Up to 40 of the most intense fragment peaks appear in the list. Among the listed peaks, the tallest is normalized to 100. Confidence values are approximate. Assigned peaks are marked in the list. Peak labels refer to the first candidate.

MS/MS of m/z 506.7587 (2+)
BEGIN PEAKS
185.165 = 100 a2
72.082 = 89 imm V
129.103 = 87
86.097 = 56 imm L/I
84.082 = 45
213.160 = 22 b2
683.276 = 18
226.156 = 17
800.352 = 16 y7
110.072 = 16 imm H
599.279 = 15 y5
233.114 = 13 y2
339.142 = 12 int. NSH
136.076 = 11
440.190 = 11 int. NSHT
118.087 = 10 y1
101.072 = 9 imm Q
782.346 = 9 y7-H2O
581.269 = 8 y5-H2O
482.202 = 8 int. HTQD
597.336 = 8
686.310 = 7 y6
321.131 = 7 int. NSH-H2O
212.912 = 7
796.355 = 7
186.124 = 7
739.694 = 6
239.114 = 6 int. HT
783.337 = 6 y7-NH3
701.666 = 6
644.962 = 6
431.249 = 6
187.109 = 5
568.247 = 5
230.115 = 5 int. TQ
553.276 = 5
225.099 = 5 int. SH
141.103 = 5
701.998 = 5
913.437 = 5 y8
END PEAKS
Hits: {"VLNSHTQDV": "99%"}
Mods: none | Chemical formula: C42H69N13O16 | Monoisotopic mass: 1011.4985 Da | Precursor error: +4.3 ppm | Protein: Probable cytosolic iron-sulfur protein assembly protein CIAO1 (CIAO1, O76071) | Location: 145-153 | Neutral mass: 1011.503 Da | Order not fixed by the main ion series: H5-Q7

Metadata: The biological source of the sample is Homo sapiens. Conditions of this sample: extract: MHC class I immunoprecipitated peptides. Keep in mind that nobody digested this sample with a protease before measuring it. Instrument for these spectra: orbitrap.